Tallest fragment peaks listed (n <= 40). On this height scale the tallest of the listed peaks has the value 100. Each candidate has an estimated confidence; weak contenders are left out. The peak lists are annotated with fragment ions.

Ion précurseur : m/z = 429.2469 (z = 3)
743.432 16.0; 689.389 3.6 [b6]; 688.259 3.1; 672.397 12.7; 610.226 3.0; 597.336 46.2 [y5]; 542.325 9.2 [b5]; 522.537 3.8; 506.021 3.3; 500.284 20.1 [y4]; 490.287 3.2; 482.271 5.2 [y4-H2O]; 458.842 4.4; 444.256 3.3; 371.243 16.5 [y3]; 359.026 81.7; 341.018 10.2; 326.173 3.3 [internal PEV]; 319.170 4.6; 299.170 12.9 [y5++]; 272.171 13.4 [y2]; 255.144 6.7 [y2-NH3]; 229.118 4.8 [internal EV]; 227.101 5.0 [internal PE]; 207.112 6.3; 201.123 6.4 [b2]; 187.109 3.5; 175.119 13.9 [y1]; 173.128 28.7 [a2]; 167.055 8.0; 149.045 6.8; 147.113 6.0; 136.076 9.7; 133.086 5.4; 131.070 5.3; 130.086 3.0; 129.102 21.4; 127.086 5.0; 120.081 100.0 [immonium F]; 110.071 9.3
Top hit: TVKVNFPEVPR
Estimated probability: 99%
Theoretical neutral mass: 1284.7190 Da
Share of listed intensity explained: 55%
Bond coverage: 7 of 10
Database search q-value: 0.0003
Neutral mass: 1284.719 Da

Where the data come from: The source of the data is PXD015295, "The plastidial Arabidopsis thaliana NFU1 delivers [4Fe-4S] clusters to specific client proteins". This sample is of Arabidopsis thaliana origin. Proteins were cut into peptides with trypsin. Which instrument? Q Exactive. These are deconvoluted peaks, so an ion of higher charge, the precursor included, can appear at its 1+ m/z.